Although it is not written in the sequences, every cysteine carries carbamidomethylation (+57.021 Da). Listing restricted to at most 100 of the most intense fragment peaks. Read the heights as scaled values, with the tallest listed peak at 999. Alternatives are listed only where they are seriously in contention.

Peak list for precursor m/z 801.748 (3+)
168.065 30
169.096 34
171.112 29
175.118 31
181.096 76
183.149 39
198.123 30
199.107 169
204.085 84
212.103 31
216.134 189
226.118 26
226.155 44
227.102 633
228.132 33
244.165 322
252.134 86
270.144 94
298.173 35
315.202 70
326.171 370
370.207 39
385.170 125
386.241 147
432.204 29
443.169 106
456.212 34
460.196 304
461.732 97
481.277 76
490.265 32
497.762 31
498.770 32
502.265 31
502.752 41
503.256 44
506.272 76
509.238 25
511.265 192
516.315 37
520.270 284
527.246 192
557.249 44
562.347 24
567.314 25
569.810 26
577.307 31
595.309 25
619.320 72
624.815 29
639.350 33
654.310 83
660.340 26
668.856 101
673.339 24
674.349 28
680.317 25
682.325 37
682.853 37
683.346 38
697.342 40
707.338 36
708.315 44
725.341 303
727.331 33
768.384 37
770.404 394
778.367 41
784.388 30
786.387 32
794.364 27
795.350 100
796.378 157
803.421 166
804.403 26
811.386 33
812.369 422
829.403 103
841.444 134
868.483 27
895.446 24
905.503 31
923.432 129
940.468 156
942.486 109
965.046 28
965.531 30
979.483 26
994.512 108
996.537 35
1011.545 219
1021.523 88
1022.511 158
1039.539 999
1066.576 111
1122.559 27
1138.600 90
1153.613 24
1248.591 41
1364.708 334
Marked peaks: y2 +PK 244.165 | y3 +A 315.202 | y4 +A 386.241 | y7 +ATD 673.339 | y8 +P 770.404 | y9 +A 841.444 | y10 +T 942.486 | y12 +VP 1138.600 | y12++ 569.810 | b3 +(+43.01)-RME 460.196 | b4 +P 557.249 | b5 +P 654.310 | b6 +A 725.341 | b7 +S 812.369 | b8 +K 940.468 | b9 +V 1039.539 | b9++ 520.270 | b12 +PEV 1364.708 | b12++ 682.853 | y2-H2O 226.155 | y3-NH3 298.173 | b3-NH3 443.169 | b6-H2O 707.338 | b6-NH3 708.315 | b7-H2O 794.364 | b7-NH3 795.350 | b8-NH3 923.432 | b8-H2O++ 461.732 | b9-H2O 1021.523 | b9-NH3 1022.511 | b9-H2O++ 511.265 | b11-NH3 1248.591 | b11-NH3++ 624.815 | b12-NH3++ 674.349 | a3 432.204 | a6 697.342 | a9 1011.545 | internal PA 169.096 | internal PT-CO 171.112 | internal PT-H2O 181.096 | internal SK-H2O 198.123 | internal PT 199.107 | internal SK 216.134 | internal EP 227.102 | internal PTA-H2O 252.134 | internal PTA 270.144 | internal VPE 326.171 | internal PATD 385.170 | internal PATDA 456.212 | internal PPASK 481.277 | internal PATDAA 527.246 | internal PEVPTA 595.309
ID: (+43.01)-RMEPPASKVPEVPTAPATDAAPK [99%]
Elemental formula: C104H171N29O34S; Calculated monoisotopic mass: 2402.2264 Da; Matched intensity: 78%; Backbone bonds with an ion: 16 of 22; Species: Homo sapiens; Precursor neutral mass: 2402.222 Da

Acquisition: In terms of species, the sample is from Homo sapiens. Sample details: material: lung tissue; clinical group: lung squamous cell carcinoma tumor; method: label-free LC-MS/MS, Q Exactive, basic reversed-phase fractionation; fraction: bRPLC fraction 01. The digestion used trypsin. Peptide fragmentation: HCD.